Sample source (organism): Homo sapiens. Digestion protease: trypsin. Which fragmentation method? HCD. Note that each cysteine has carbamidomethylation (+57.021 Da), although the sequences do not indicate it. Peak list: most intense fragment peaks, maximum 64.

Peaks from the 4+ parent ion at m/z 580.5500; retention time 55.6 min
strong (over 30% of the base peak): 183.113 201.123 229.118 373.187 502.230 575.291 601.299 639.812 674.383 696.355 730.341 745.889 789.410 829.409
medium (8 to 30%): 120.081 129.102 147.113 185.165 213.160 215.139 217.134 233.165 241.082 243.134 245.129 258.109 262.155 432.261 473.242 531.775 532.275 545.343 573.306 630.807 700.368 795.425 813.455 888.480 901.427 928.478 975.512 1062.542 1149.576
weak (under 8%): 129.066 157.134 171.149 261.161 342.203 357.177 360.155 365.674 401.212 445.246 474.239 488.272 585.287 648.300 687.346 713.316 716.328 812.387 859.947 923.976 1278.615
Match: LDPFQEVVLESSSVDELREK 99%
PTMs: none | Theoretical neutral mass: 2318.1642 Da | Intensity explained: 88% | Protein: Ubiquitin carboxyl-terminal hydrolase 47 (USP47, Q96K76) | Organism: Homo sapiens | Observed mass: 2318.171 Da | Residues whose order the peaks leave open: L1-D2, P3-F4, R18-E19
Explained peaks:
immonium F: 120.081
y_1-H2O: 129.102
y_1: 147.113
int(VL-CO): 185.165
a_2: 201.123
int(VL): 213.160
int(LE-CO): 215.139
int(PF-CO): 217.134
b_2: 229.118
int(LE): 243.134
int(PF): 245.129
int(QE): 258.109
int(VLE): 342.203
int(QEV): 357.177
int(DPF): 360.155
int(PFQ): 373.187
y_3: 432.261
a_4: 445.246
b_4: 473.242
int(PFQE): 502.230
y_9(2+): 531.775
y_4: 545.343
a_5: 573.306
y_10(2+): 575.291
b_5: 601.299
y_11-H2O(2+): 630.807
y_11(2+): 639.812
y_5: 674.383
y_12-H2O(2+): 687.346
y_12(2+): 696.355
int(PFQEVV): 700.368
b_6-NH3: 713.316
b_6: 730.341
y_13(2+): 745.889
y_6: 789.410
y_14(2+): 795.425
b_7-NH3: 812.387
b_7: 829.409
y_15(2+): 859.947
y_7: 888.480
y_16(2+): 923.976
b_8: 928.478
y_8: 975.512
y_9: 1062.542
y_10: 1149.576
y_11: 1278.615